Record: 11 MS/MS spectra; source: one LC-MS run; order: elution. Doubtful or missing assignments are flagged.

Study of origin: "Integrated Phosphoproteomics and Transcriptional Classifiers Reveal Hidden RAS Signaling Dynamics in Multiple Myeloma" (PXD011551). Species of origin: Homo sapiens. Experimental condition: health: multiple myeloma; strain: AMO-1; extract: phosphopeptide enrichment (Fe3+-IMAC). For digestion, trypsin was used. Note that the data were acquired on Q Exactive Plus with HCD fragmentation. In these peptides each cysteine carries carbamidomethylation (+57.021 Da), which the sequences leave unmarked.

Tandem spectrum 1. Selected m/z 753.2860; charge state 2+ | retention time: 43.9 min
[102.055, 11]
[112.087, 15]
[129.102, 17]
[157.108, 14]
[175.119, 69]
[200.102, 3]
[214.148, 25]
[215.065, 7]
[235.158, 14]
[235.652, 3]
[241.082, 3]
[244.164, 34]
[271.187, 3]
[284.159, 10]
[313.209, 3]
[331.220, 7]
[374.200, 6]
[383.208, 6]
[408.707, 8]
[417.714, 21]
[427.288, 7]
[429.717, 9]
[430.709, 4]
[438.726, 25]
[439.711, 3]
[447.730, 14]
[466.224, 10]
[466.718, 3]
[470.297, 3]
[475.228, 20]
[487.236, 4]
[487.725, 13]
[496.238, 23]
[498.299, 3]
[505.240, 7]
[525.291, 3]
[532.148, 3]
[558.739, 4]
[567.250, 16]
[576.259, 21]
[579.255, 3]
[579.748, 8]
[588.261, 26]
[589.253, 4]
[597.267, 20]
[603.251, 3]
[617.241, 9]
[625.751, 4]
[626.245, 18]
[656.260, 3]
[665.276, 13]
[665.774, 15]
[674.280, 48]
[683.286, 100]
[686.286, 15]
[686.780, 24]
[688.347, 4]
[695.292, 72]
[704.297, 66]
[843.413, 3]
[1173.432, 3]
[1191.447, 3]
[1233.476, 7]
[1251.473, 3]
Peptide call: (+42.01)-GDS(+79.97)DDEYDRRR (0.95)
Peak annotations: imm(E) = 102.055; imm(R-NH3) = 112.087; y1-H2O = 157.108; y1 = 175.119; b2 = 215.065; y2-H2O = 313.209; y2 = 331.220; y5-H2O^2+ = 374.200; y5^2+ = 383.208; y6-H2O^2+ = 438.726; y6^2+ = 447.730; y3-NH3 = 470.297; y7-H2O^2+ = 496.238; y7^2+ = 505.240; y9-H3PO4^2+ = 597.267; b10-H3PO4^2+ = 617.241; parent-H3PO4^2+ = 704.297; b10-H3PO4 = 1233.476

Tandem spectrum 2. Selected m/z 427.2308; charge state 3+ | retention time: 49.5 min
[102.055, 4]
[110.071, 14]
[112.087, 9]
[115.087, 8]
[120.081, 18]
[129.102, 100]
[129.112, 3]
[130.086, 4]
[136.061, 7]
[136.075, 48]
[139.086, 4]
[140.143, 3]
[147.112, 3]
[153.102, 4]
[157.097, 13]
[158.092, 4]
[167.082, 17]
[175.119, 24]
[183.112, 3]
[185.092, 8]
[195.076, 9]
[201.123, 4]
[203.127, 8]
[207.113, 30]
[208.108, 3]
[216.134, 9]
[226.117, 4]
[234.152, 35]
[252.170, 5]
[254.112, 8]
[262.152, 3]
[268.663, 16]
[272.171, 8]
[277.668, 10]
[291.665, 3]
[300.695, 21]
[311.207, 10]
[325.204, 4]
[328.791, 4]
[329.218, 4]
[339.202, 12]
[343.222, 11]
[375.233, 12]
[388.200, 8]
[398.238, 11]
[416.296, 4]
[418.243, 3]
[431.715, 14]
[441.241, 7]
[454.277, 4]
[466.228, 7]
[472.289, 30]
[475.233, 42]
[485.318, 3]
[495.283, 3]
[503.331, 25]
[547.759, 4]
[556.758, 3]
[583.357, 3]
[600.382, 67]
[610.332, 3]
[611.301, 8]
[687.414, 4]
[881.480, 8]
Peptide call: SKLS(+79.97)PSPSLRK (0.98)
Peak annotations: imm(R-NH3) = 112.087; y1-H2O = 129.102; imm(R) = 129.112; y1-NH3 = 130.086; y1 = 147.112; b2 = 216.134; y4^2+ = 252.170; b6-H3PO4^2+ = 291.665; y5^2+ = 300.695; b3-H2O = 311.207; b3 = 329.218; b4-H3PO4 = 398.238; y3 = 416.296; internal PSLR = 454.277; y4-H2O = 485.318; y4 = 503.331; y5-NH3 = 583.357; y5 = 600.382; y6 = 687.414

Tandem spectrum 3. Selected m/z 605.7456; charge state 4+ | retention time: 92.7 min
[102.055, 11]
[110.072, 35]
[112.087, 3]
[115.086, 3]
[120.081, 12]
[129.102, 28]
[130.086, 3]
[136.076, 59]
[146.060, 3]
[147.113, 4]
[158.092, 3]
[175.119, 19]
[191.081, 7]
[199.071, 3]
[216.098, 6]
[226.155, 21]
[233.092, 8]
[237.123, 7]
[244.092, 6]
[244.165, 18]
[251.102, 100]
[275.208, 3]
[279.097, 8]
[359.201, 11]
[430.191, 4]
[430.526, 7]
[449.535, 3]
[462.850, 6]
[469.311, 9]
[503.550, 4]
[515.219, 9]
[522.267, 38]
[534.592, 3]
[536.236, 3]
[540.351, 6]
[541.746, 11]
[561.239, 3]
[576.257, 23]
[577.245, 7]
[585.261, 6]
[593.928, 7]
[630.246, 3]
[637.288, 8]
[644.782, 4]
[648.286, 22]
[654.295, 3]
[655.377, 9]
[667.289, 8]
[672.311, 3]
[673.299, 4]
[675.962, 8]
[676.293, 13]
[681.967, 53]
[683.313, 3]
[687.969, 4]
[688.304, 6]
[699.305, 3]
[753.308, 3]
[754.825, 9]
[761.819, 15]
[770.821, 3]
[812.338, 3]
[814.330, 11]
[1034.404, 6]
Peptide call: DYTYRDYGHS(+79.97)SSRDDYPSR (0.85); DYTYRDYGHSS(+79.97)SRDDYPSR (0.10); DYTYRDYGHSSS(+79.97)RDDYPSR (0.05)
These differ only in where the modification sits.
Peak annotations (top candidate): imm(H) = 110.072; imm(R-NH3) = 112.087; imm(Y) = 136.076; y1-NH3 = 158.092; y1 = 175.119; a2 = 251.102; b2 = 279.097; y3 = 359.201; y11^3+ = 462.850; y4 = 522.267; y9^2+ = 541.746; y10-H3PO4^2+ = 576.257; b9-H2O^2+ = 577.245; y5 = 637.288; y11-H3PO4^2+ = 644.782; y12-H3PO4^2+ = 673.299; b5 = 699.305; y13-H3PO4^2+ = 754.825; y14-H3PO4^2+ = 812.338; b6 = 814.330; b8 = 1034.404

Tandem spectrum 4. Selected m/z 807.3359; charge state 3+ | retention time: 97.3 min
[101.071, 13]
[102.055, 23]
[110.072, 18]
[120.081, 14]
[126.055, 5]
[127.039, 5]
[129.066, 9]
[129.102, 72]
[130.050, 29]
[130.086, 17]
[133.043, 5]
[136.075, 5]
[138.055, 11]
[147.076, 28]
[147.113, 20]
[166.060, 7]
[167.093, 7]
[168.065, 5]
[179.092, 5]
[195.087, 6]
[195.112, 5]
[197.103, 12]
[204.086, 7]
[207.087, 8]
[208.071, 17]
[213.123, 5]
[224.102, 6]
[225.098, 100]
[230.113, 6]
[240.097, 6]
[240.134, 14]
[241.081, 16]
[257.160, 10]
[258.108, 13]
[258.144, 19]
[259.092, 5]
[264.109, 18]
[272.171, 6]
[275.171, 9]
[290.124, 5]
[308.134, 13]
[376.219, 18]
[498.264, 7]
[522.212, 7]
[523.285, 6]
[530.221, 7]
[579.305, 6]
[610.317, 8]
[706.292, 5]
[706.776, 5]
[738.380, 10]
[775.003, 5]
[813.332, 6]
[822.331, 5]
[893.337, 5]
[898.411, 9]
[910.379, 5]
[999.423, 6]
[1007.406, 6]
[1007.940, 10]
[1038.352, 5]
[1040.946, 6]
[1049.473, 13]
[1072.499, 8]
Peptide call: SHT(+79.97)GERPFQCNQCGASFTQK (0.90)
Peak annotations: imm(Q) = 101.071; imm(E) = 102.055; imm(H) = 110.072; imm(F) = 120.081; internal GA = 129.066; y1-H2O = 129.102; y1-NH3 = 130.086; imm(C(cam)) = 133.043; y1 = 147.113; a2 = 197.103; b2-H2O = 207.087; b2 = 225.098; internal TQ = 230.113; y2-H2O = 257.160; y2-NH3 = 258.144; y2 = 275.171; b3-H3PO4 = 308.134; y3 = 376.219; y4 = 523.285; y5 = 610.317; y12-NH3^2+ = 706.292; y7 = 738.380; y8 = 898.411; y17-NH3^2+ = 999.423; y17^2+ = 1007.940; y18-H3PO4^2+ = 1049.473

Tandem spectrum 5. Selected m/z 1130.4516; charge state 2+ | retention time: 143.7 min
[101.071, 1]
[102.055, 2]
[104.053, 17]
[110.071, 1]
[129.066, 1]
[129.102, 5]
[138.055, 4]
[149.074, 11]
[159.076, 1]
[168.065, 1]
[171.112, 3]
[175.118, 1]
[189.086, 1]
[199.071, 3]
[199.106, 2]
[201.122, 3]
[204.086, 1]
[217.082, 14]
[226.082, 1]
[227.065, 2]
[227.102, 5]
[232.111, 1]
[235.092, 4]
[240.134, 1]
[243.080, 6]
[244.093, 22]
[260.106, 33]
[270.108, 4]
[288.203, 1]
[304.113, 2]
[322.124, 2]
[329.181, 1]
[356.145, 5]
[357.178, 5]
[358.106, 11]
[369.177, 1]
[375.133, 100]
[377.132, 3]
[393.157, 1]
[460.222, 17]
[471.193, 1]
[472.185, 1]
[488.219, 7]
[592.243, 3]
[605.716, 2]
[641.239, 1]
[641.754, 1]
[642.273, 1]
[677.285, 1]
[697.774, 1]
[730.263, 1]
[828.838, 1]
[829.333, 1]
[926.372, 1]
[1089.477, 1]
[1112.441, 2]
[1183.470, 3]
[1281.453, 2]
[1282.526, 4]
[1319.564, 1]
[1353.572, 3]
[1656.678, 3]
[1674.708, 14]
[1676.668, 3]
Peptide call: MQDIPEETES(+79.97)RDGEAVASES (0.75); MQDIPEET(+79.97)ESRDGEAVASES (0.05); something else (0.20)
These differ only in where the modification sits.
Peak annotations (top candidate): imm(Q) = 101.071; imm(E) = 102.055; imm(M) = 104.053; internal AS = 159.076; internal AV = 171.112; internal PE-CO = 199.106; y2-H2O = 217.082; internal PE = 227.102; a2 = 232.111; y2 = 235.092; b2-NH3 = 243.080; internal QD = 244.093; b2 = 260.106; y3-H2O = 304.113; y3 = 322.124; internal AVAS = 329.181; internal PEE = 356.145; internal QDI = 357.178; b3-NH3 = 358.106; b3 = 375.133; y4 = 393.157; a4 = 460.222; b4-NH3 = 471.193; b4 = 488.219; y11-H3PO4 = 1089.477; y13-H3PO4 = 1319.564; y16-H3PO4 = 1674.708

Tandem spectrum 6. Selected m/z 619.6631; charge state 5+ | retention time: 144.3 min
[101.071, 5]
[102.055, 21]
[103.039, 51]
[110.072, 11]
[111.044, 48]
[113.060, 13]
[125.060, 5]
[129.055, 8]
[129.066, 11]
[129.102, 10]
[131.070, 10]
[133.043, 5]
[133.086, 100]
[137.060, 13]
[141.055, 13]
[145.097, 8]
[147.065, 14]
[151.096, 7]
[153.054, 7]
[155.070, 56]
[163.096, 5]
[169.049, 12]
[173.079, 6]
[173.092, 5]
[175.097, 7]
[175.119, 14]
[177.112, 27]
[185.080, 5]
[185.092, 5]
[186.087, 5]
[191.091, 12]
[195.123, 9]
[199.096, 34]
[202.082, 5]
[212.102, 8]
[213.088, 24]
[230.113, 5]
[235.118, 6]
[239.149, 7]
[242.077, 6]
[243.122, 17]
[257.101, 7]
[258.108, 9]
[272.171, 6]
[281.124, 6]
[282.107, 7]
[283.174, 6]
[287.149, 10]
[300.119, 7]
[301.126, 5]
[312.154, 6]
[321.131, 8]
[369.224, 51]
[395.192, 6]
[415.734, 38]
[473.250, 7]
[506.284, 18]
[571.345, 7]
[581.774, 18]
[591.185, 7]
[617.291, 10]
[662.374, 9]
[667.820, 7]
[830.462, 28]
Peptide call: AGEPNSPDAEEANS(+79.97)PDVTAGCDPAGVHPPR (0.45); AGEPNS(+79.97)PDAEEANSPDVTAGCDPAGVHPPR (0.40)
These differ only in where the modification sits.
Peak annotations (top candidate): a2 = 101.071; imm(E) = 102.055; imm(H) = 110.072; b2 = 129.066; imm(C(cam)) = 133.043; y1 = 175.119; a3 = 230.113; b3 = 258.108; y2 = 272.171; internal SPD-H2O = 282.107; internal SPD = 300.119; internal PDV = 312.154; y3 = 369.224; y8^2+ = 415.734; y9^2+ = 473.250; y4 = 506.284; y11^2+ = 581.774; y12^2+ = 617.291; y6 = 662.374; y13^2+ = 667.820; y8 = 830.462

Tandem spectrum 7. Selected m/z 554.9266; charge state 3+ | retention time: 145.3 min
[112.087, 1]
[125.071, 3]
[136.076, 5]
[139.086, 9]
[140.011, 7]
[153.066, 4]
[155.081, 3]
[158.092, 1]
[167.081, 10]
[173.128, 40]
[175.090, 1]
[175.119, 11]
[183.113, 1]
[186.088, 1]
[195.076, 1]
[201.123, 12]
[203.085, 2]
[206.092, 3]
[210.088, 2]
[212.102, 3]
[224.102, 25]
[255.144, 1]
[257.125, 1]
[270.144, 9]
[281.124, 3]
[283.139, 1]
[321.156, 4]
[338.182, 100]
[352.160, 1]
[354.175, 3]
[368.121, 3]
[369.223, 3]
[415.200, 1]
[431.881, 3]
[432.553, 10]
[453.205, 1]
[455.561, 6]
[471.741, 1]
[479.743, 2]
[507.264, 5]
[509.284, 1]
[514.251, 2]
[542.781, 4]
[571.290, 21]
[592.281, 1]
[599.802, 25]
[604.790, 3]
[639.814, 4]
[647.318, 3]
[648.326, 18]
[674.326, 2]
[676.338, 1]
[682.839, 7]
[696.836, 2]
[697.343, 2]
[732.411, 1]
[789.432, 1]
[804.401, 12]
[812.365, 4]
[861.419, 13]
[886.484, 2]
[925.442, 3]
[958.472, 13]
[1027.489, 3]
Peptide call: SLS(+79.97)PGGAALGYRDYR (0.99)
Peak annotations: imm(R-NH3) = 112.087; imm(Y) = 136.076; internal PG = 155.081; y1-NH3 = 158.092; a2 = 173.128; y1 = 175.119; b2-H2O = 183.113; internal GGA = 186.088; b2 = 201.123; internal PGG = 212.102; internal GGAA = 257.125; b3-H3PO4 = 270.144; internal PGGA = 283.139; y2-NH3 = 321.156; y2 = 338.182; internal PGGAA = 354.175; b3 = 368.121; y6^2+ = 415.200; y12^3+ = 432.553; y3 = 453.205; y7^2+ = 471.741; y8^2+ = 507.264; y9^2+ = 542.781; y10^2+ = 571.290; y4-NH3 = 592.281; y11^2+ = 599.802; y12-NH3^2+ = 639.814; y12^2+ = 648.326; y13-H3PO4^2+ = 682.839; y6-NH3 = 812.365

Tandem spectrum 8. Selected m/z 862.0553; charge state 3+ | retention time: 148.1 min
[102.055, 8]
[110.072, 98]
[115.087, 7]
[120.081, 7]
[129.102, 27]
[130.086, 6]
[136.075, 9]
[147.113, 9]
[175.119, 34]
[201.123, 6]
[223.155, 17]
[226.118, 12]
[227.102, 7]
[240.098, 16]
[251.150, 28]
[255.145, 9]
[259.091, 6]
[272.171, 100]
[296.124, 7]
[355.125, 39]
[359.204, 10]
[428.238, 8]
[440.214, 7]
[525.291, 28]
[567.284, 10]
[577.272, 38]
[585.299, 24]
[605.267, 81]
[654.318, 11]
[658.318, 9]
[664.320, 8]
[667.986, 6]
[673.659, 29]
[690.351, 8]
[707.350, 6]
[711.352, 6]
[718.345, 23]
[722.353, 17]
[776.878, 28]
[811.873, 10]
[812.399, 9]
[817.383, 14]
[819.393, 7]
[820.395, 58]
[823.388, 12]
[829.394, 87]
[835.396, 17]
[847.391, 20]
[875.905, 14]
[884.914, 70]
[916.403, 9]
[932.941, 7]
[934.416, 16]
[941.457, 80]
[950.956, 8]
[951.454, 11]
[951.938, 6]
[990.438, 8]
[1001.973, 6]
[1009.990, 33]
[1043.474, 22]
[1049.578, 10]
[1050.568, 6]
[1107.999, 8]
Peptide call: (-17.03)-QQDLHLESPQRQPEYS(+79.97)PESPR (0.98)
Peak annotations: imm(E) = 102.055; imm(H) = 110.072; imm(Y) = 136.075; y1 = 175.119; internal LH-CO = 223.155; internal PQ = 226.118; internal PE = 227.102; b2 = 240.098; internal LH = 251.150; y2-NH3 = 255.145; y2 = 272.171; b3 = 355.125; y3 = 359.204; y5-H2O = 567.284; a5 = 577.272; y5 = 585.299; b5 = 605.267; y6-H3PO4 = 654.318; b11^2+ = 658.318; y11-H3PO4^2+ = 664.320; a6 = 690.351; b6 = 718.345; b12^2+ = 722.353; y13-H3PO4^2+ = 776.878; y7-H3PO4 = 817.383; a7 = 819.393; y14-H3PO4^2+ = 820.395; parent-H3PO4^3+ = 829.394; b14^2+ = 835.396; b7 = 847.391; y15-H3PO4^2+ = 884.914; y16-H3PO4^2+ = 941.457; y16^2+ = 990.438; y17-H3PO4^2+ = 1009.990; y9-H3PO4 = 1043.474; b19-H3PO4^2+ = 1107.999

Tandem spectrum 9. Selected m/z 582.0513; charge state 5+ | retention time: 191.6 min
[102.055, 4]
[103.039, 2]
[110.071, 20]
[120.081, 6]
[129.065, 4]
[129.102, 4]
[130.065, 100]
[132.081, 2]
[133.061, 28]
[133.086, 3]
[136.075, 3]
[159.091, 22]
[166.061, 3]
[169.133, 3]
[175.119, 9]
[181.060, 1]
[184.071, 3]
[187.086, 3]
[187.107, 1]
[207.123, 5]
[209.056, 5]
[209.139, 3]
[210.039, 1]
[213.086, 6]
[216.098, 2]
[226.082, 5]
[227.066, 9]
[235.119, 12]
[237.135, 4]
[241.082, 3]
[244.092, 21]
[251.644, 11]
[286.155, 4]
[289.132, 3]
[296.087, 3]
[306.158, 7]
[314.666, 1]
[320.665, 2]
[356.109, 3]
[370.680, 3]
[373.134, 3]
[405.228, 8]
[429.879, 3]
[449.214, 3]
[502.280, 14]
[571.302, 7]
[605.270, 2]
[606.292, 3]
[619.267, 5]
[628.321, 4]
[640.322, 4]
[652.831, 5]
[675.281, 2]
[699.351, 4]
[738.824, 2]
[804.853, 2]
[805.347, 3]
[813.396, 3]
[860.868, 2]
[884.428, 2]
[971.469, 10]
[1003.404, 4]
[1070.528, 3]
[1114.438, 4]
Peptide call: DQEPDVHYDFEPHVSANAWS(+79.97)PVMR (0.90)
Peak annotations: imm(E) = 102.055; imm(H) = 110.071; imm(F) = 120.081; imm(Y) = 136.075; imm(W) = 159.091; y1 = 175.119; a2 = 216.098; b2-H2O = 226.082; b2-NH3 = 227.066; b2 = 244.092; y4^2+ = 251.644; y5-H3PO4^2+ = 286.155; y2-NH3 = 289.132; y2 = 306.158; b3-NH3 = 356.109; b3 = 373.134; y3 = 405.228; internal PDVH = 449.214; y4 = 502.280; y5-H3PO4 = 571.302

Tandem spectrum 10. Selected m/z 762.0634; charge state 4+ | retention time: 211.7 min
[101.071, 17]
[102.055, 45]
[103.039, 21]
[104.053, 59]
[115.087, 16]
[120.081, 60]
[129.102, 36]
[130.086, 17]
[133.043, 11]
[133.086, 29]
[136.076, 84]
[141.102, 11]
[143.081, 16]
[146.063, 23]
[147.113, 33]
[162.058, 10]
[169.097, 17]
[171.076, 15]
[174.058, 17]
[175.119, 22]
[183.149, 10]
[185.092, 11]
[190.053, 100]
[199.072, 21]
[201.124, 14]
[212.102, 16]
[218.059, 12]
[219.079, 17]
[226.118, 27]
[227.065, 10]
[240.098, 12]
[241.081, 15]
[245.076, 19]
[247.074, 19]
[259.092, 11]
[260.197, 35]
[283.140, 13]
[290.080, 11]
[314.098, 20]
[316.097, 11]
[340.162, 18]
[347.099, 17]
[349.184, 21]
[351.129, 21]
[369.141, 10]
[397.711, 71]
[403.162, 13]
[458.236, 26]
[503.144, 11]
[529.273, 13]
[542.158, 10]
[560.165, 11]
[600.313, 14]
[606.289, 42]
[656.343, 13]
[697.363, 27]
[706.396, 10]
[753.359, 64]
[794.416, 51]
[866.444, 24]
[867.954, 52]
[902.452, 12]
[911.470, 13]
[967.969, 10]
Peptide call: (+42.01)-M(+15.99)EDS(+79.97)MDMDMSPLRPQNYLFGCELK (0.50); (+42.01)-M(+15.99)EDSMDMDMS(+79.97)PLRPQNYLFGCELK (0.20); (+42.01)-MEDS(+79.97)M(+15.99)DMDMSPLRPQNYLFGCELK (0.05); (+42.01)-MEDS(+79.97)MDMDM(+15.99)SPLRPQNYLFGCELK (0.05); something else (0.20)
These differ only in where the modification sits.
Peak annotations (top candidate): imm(Q) = 101.071; imm(E) = 102.055; imm(M) = 104.053; imm(F) = 120.081; y1-H2O = 129.102; y1-NH3 = 130.086; imm(C(cam)) = 133.043; imm(Y) = 136.076; y1 = 147.113; a1 = 162.058; internal SP = 185.092; b1 = 190.053; internal GC = 218.059; internal MS = 219.079; internal PQ = 226.118; internal ED-H2O = 227.065; internal ED = 245.076; internal MD = 247.074; y2 = 260.197; internal CE = 290.080; internal PQN = 340.162; internal GCE = 347.099; internal CEL = 403.162; b4-H3PO4 = 503.144; y5 = 606.289; internal PLRPQN = 706.396; y6 = 753.359; y7 = 866.444; y14^2+ = 867.954; y15^2+ = 911.470

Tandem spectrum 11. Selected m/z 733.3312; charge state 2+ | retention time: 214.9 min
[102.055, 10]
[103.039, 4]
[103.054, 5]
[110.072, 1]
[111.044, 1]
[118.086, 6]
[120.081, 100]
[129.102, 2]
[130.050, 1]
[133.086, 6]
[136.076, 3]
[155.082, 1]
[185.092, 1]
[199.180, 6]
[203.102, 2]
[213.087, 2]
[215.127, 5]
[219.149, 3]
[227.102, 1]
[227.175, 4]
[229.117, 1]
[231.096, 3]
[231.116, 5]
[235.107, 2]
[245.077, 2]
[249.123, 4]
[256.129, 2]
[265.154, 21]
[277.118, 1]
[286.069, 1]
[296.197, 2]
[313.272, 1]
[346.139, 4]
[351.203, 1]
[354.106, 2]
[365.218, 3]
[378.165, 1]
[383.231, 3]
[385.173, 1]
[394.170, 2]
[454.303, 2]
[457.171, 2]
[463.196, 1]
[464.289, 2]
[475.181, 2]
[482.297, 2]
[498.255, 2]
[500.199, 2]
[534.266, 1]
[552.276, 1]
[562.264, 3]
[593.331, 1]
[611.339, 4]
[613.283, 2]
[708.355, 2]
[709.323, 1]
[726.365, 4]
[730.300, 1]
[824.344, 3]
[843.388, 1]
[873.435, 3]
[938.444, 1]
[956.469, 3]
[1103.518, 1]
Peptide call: LIS(+79.97)SVEDFTEFV (0.90); LISS(+79.97)VEDFTEFV (0.10)
These differ only in where the modification sits.
Peak annotations (top candidate): imm(E) = 102.055; y1 = 118.086; imm(F) = 120.081; a2 = 199.180; internal TE-CO = 203.102; internal TE-H2O = 213.087; b2 = 227.175; internal VE = 229.117; internal TE = 231.096; internal ED = 245.077; internal FT = 249.123; y2 = 265.154; internal EF = 277.118; b3-H3PO4 = 296.197; internal S(+79.97)SV = 354.106; internal FTE = 378.165; b4-H3PO4 = 383.231; b3 = 394.170; b4-H2O = 463.196; b5-H3PO4 = 482.297; b5-H2O = 562.264; b6-H3PO4 = 611.339; b6 = 709.323; b7-H3PO4 = 726.365; b7 = 824.344; b8-H3PO4 = 873.435; b10-H3PO4 = 1103.518